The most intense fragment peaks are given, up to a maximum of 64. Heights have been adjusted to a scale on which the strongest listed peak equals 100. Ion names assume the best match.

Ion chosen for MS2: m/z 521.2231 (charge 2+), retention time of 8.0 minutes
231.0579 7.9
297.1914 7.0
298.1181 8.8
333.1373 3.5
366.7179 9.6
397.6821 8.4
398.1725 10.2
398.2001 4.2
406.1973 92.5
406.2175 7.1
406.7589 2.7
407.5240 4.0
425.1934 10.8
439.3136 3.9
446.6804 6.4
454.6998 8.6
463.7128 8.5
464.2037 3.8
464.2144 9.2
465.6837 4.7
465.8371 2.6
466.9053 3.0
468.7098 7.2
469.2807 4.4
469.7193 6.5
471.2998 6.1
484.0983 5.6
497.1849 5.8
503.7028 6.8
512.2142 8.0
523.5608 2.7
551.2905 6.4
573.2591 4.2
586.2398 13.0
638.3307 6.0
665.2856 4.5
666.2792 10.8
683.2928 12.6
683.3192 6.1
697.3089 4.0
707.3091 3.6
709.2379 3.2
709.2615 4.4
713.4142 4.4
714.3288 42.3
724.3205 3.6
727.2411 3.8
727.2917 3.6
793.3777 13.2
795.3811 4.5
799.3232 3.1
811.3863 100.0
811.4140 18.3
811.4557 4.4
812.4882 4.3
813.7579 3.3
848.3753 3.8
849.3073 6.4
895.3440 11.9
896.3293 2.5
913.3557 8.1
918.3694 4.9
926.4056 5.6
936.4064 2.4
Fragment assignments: 471.2998 = y(4), 714.3288 = y(5), 811.3863 = y(6), 406.1973 = y(6) 2+, 926.4056 = y(7), 463.7128 = y(7) 2+, 231.0579 = b(2), 727.2411 = b(5), 895.3440 = b(7), 297.1914 = y(3)-H2O, 697.3089 = y(5)-NH3, 397.6821 = y(6)-NH3 2+, 454.6998 = y(7)-H2O 2+, 709.2379 = b(5)-H2O, 512.2142 = parent-H2O 2+, 497.1849 = PY[Phospho]R internal, 464.2144 = y(7) 2+ 13C
Peptide call: DDPY[Phospho]RPAK
Probability: 99%
Modified residues: phosphorylation on Y4
Chemical formula: C42H65N12O17P
Theoretical neutral mass: 1040.4328 Da
Precursor error: -1.1 ppm
Bonds covered: 6 of 7
Source protein: Serine/threonine-protein kinase RIO3 (RIOK3, O14730)
Protein positions: 139-146
Organism: Homo sapiens
Neutral mass: 1040.432 Da
Stretches of unproven order: P6-A7

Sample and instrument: Origin (species): Homo sapiens. Sample conditions: strain: HEK293T; material: cell lysate; extract: TiO2 phosphopeptide enrichment. Digestion protease: trypsin.